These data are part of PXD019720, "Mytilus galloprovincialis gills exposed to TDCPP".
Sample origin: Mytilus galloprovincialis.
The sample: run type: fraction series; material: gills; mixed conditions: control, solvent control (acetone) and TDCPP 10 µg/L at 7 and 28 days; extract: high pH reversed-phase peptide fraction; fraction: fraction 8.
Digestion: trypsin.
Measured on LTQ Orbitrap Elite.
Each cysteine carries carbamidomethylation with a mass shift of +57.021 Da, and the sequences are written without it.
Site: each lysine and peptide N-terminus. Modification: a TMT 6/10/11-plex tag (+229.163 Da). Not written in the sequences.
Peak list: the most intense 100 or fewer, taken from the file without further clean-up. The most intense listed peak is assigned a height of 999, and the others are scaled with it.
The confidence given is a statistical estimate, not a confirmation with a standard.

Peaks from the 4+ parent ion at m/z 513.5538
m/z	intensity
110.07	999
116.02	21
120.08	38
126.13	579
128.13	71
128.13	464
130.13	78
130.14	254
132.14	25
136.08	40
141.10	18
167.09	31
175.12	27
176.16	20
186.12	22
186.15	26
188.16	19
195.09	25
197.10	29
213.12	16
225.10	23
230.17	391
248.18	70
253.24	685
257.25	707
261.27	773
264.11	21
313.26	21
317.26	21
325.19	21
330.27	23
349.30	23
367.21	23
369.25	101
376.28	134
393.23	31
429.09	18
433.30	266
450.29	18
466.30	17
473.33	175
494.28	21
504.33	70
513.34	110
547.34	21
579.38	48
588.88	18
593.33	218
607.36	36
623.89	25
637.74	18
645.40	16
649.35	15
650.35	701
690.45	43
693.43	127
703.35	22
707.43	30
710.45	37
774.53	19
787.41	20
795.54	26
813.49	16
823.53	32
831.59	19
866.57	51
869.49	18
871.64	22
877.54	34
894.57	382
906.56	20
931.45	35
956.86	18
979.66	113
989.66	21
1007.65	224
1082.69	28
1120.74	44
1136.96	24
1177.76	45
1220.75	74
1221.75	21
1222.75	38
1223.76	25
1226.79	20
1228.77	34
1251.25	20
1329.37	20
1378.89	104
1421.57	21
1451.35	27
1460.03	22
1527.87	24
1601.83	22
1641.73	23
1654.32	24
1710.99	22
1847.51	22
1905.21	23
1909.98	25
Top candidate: RPLNIAIIGSHGCGK
Probability correct: 0.99
Share of listed intensity explained: 58%
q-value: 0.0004
From protein: Uncharacterized protein (AM593_02236, A0A3L5TRE2)
Organism: Mytilus galloprovincialis
Measured neutral mass: 2050.186 Da
Matched peaks:
376.28  y1 +K
433.30  y2 +G
593.33  y3 +C
650.35  y4 +G
787.41  y5 +H
931.45  y7 +GS
710.45  b4
823.53  b5 +I
894.57  b6 +A
1007.65  b7 +I
504.33  b7++
1120.74  b8 +I
1177.76  b9 +G
466.30  b2-NH3
579.38  b3-NH3
693.43  b4-NH3
877.54  b6-NH3
623.89  b10-H2O++
795.54  a5
866.57  a6
979.66  a7
167.09  int HG-CO
195.09  int HG
197.10  int SH-CO
225.10  int SH
325.19  int PLN
110.07  imm. H
230.17  intact tag
126.13  reporter ion
128.13  reporter ion
128.13  reporter ion
130.13  reporter ion
130.14  reporter ion